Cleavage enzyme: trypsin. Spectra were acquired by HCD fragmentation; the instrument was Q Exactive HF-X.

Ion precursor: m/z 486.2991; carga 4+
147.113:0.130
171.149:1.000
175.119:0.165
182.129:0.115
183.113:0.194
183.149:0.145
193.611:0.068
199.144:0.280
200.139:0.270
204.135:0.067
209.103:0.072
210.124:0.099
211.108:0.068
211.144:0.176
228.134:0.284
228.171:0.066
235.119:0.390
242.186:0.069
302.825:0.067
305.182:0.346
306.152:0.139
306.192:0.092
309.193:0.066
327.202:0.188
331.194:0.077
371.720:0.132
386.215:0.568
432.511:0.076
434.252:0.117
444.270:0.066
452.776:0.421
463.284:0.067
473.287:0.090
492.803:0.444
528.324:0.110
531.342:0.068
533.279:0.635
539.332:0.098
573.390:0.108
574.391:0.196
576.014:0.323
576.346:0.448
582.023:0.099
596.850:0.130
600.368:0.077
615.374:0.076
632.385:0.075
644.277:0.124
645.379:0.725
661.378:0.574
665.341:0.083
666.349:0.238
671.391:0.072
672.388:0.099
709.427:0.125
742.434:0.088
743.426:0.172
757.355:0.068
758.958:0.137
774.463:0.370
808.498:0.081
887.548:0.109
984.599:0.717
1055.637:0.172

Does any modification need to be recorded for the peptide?
No, none.

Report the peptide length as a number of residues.
17 residues long.

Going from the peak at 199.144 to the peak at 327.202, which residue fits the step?
Gap of 128.058 observed, consistent with residue mass 128.059 for glutamine (Q).

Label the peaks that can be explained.
171.149 -> a2, 175.119 -> y1, 183.149 -> int PL-CO, 193.611 -> y3++, 199.144 -> b2, 200.139 -> int VQ-CO, 209.103 -> int HA, 211.144 -> int PL, 228.134 -> int VQ, 228.171 -> int VK, 235.119 -> int PH, 242.186 -> int IK, 309.193 -> b3-H2O, 327.202 -> b3, 331.194 -> y5++, 386.215 -> y3, 434.252 -> int KPHA, 473.287 -> y12+++, 492.803 -> y8++, 528.324 -> b10++, 533.279 -> y4, 539.332 -> y14+++, 576.346 -> b11-NH3++, 582.023 -> y15+++, 596.850 -> y10++, 645.379 -> y11++, 661.378 -> y5, 709.427 -> y12++, 758.958 -> y13++, 774.463 -> y6, 808.498 -> y14++, 887.548 -> b8, 984.599 -> y8, 1055.637 -> b10

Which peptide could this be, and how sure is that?
1. VVQVVKPHAPLIKFPNR (very high)

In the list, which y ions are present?
y1, y3, y4, y5, y6, y8, y10, y11, y12, y13, y14 and y15.